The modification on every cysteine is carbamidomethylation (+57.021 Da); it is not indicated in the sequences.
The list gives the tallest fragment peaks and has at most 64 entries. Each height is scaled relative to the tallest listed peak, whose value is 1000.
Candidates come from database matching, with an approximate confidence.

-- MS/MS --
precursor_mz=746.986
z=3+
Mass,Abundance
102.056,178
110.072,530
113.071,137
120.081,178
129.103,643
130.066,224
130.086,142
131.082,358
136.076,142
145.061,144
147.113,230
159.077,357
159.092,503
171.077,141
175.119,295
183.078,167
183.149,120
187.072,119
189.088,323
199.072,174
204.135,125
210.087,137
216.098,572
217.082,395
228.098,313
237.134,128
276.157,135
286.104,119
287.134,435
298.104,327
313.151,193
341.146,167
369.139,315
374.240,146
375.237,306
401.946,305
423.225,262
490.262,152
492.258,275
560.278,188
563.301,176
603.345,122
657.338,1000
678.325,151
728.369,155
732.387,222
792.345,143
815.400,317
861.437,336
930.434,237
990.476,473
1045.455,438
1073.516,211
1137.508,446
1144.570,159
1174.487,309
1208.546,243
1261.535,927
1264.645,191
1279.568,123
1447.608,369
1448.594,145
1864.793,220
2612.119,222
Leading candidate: ASSESGATTWSEDDSAPHFEK 0.99
Theoretical neutral mass: 2237.9349 Da | Protein: RanBP2-type domain-containing protein (Tb10.70.1110, Q38B21) | Stretches of unproven order: A1-S2, S3-E4, S5-T9
Peak identities: {"y5": 657.34, "y11": 1261.54, "y1-18": 129.10, "internal SGA": 216.10, "immonium H": 110.07, "immonium W": 159.09, "y9": 1045.46, "internal SE": 217.08, "y12": 1447.61, "a2": 131.08, "b2": 159.08, "internal SE-28": 189.09, "y7": 815.40, "b3-18": 228.10, "y10": 1174.49, "y3": 423.23, "y8": 930.43, "y1": 147.11, "y2-17^2": 130.07, "y17": 1864.79, "y4": 560.28, "immonium F": 120.08, "immonium E": 102.06, "internal SE-18": 199.07, "y6": 728.37, "internal SG": 145.06, "b9": 792.35, "y1-17": 130.09, "y2": 276.16}

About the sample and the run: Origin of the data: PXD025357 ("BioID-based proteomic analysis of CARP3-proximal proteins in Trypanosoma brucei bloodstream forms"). Sample source (organism): Trypanosoma brucei. Conditions of this sample: material: cells; time: bloodstream form. Peptides were generated by digestion with trypsin. What were the spectra measured on? Q Exactive. Processing: isotope clusters collapsed and converted to charge 1; other peaks left as measured.